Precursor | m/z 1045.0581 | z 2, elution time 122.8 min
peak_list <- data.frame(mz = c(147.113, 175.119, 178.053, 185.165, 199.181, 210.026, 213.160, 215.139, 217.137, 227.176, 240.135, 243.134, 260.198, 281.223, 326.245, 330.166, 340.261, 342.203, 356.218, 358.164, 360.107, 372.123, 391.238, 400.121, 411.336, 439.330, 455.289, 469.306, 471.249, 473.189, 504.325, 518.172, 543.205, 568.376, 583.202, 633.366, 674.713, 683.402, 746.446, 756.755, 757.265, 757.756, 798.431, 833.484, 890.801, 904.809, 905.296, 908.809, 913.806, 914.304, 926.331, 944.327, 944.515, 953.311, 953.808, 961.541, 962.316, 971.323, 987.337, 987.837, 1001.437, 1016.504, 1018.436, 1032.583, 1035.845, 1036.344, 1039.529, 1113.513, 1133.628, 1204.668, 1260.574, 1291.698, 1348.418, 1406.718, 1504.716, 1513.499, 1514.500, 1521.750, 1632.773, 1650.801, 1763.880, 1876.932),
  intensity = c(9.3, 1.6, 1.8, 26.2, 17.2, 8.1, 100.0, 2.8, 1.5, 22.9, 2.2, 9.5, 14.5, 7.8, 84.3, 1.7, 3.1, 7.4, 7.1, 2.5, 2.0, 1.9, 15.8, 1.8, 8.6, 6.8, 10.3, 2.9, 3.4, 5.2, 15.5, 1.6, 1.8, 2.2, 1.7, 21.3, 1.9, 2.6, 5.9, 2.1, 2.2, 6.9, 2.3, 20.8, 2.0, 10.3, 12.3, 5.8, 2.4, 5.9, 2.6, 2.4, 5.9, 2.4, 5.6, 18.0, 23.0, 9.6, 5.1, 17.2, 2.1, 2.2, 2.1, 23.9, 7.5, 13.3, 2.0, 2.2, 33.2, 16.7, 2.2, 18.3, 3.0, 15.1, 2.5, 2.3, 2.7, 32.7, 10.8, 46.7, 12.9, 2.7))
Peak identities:
m/z 147.113: y1
m/z 185.165: a2
m/z 199.181: internal LL-CO
m/z 213.160: b2
m/z 215.139: internal IE-CO
m/z 227.176: internal LL
m/z 243.134: internal IE
m/z 260.198: y2
m/z 326.245: b3
m/z 330.166: internal SIE
m/z 340.261: internal LLI
m/z 356.218: internal LIE
m/z 358.164: internal IED
m/z 360.107: internal EDD
m/z 391.238: y3
m/z 411.336: a4
m/z 439.330: b4
m/z 469.306: internal LLIE
m/z 471.249: internal LIED
m/z 473.189: internal IEDD
m/z 504.325: y4
m/z 568.376: b5
m/z 633.366: y5
m/z 683.402: b6
m/z 746.446: y6
m/z 798.431: b7
m/z 833.484: y7
m/z 944.515: y8-NH3
m/z 961.541: y8
m/z 1032.583: y9
m/z 1039.529: b10-H2O
m/z 1133.628: y10
m/z 1204.668: y11
m/z 1291.698: y12
m/z 1406.718: y13
m/z 1504.716: y14-NH3
m/z 1521.750: y14
m/z 1632.773: y15-H2O
m/z 1650.801: y15
m/z 1763.880: y16
Proposed sequence: VLLIEDDSATAQSIELMLK
Confidence: 99%
Formula: C91H157N21O32S
Monoisotopic mass: 2088.1024 Da
Precursor error: -0.4 ppm
Share of listed intensity explained: 76%
Cleavages seen: 17 of 18
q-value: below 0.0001
Neutral mass: 2088.102 Da
Residues the ladder does not order: V1-L2

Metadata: enzyme=trypsin. Which instrument? Q Exactive.